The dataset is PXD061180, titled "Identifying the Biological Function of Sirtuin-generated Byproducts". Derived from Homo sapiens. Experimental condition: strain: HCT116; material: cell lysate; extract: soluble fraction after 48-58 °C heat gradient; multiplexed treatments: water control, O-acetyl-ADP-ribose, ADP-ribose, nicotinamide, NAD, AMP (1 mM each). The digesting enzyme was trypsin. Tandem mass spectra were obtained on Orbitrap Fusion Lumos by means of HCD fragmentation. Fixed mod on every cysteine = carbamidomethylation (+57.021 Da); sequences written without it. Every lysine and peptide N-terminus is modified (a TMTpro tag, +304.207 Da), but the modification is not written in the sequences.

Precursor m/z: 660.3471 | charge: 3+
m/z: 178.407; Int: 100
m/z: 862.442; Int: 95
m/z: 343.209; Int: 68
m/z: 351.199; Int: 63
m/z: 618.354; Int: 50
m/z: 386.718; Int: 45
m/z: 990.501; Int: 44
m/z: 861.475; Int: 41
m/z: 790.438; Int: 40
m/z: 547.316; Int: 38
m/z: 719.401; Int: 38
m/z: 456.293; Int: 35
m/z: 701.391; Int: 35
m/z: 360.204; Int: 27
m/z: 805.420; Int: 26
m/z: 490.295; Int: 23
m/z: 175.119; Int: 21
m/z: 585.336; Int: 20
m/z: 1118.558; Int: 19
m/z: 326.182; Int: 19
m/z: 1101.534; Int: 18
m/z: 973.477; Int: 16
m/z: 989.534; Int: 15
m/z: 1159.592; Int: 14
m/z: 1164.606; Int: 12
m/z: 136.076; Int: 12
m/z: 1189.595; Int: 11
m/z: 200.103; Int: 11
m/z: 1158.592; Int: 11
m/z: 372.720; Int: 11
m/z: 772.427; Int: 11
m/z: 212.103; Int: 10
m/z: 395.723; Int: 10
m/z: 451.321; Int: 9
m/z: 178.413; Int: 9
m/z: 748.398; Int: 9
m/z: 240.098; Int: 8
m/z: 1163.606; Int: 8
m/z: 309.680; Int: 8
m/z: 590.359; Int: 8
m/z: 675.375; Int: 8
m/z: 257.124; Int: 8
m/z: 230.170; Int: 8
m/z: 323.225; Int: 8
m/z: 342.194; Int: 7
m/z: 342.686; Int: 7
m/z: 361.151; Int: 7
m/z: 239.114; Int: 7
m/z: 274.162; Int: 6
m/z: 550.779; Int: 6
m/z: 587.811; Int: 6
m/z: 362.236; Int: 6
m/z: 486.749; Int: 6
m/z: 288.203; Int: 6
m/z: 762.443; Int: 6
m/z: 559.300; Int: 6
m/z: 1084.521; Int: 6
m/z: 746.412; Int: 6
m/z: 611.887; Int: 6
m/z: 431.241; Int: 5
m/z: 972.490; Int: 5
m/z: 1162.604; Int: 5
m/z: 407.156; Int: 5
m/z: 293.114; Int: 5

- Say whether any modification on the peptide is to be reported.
  No, nothing to report.

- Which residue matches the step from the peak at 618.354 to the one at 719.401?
  Measured gap 101.047 versus residue mass 101.048: a match to threonine (T).

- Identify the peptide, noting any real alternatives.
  {"GQGATAAQQGGYEIPAR": "99%"}

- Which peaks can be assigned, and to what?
  y(8) (862.442), y(3) (343.209), b(4) (618.354), y(9) (990.501), b(7) (861.475), b(6) (790.438), b(3) (547.316), b(5) (719.401), y(4) (456.293), b(5)-H2O (701.391), y(7) (805.420), b(2) (490.295), y(1) (175.119), y(5) (585.336), y(10) (1118.558), y(3)-NH3 (326.182), y(10)-NH3 (1101.534), y(9)-NH3 (973.477), b(8) (989.534), Imm-Y (136.076), y(11) (1189.595), AQ internal (200.103), b(6)-H2O (772.427), y(6) (748.398), a(4) (590.359), QQ internal (257.124), y(10)-H2O^2 (550.779), b(1) (362.236), y(9)-H2O^2 (486.749), a(6) (762.443), GGYE internal (407.156), YE internal (293.114)